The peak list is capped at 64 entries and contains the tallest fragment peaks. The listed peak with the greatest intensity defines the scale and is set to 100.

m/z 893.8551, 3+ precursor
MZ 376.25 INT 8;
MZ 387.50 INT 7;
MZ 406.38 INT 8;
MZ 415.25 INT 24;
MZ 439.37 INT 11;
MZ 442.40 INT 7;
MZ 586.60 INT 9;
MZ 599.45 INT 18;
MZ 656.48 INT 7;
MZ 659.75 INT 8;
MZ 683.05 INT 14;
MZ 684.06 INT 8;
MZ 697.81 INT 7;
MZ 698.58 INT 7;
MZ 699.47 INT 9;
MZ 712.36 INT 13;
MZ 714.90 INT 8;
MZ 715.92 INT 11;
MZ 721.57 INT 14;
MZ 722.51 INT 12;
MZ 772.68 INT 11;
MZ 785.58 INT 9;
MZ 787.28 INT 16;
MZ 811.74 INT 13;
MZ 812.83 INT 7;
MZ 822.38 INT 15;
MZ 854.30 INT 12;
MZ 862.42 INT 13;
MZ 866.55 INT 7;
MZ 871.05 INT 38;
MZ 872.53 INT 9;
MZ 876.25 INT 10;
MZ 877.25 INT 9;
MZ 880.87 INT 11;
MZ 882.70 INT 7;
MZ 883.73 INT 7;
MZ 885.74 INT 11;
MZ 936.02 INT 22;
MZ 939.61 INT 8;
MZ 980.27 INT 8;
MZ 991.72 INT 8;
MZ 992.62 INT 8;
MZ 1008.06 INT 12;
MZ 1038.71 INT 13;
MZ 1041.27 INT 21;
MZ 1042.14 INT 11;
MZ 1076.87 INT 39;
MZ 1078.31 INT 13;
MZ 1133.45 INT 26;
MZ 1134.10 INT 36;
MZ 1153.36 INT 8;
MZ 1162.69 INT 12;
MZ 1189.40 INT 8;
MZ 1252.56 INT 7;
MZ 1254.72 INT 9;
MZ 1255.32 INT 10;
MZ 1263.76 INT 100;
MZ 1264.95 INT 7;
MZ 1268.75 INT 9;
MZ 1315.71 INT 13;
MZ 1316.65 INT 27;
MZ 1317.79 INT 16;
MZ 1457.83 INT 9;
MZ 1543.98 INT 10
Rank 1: (tmt)-GQPSVLQVVNLPIVERPVC(mmts)K(tmt)
Certainty: 99%
PTMs: a TMT 6/10/11-plex tag on the N-terminus, methylthio (MMTS) blocking on C19 and a TMT 6/10/11-plex tag on K20
Molecular formula: C114[13C]8H209N29[15N]2O31S2
Calculated mass: 2678.5381 Da
Precursor error: +2.0 ppm
Bonds covered: 12 of 19
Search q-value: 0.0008
Organism: Homo sapiens
Neutral mass: 2678.543 Da
Order not fixed by the main ion series: G1-Q2, P3-S4, V9-N10, P12-E15, P17-V18
Annotated peaks:
376.25: y1
387.50: a2
415.25: b2
439.37: y5++
599.45: b4
683.05: b11++
698.58: b5
714.90: y10++
721.57: y4
811.74: b6
812.83: b6 iso1
871.05: y13++
939.61: b7
980.27: b16++
991.72: y15++
1038.71: b8
1041.27: y16++
1078.31: b18++
1133.45: y18++
1315.71: y9

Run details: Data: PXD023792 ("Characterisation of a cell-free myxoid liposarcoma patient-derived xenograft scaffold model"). Sample species: Homo sapiens. Sample details: material: decellularised tumour scaffold; clinical group: myxoid liposarcoma. The peptides come from proteins digested with trypsin. Fragmentation by CID; spectra measured on Orbitrap Fusion. Fragment m/z values are accurate only to about 0.5.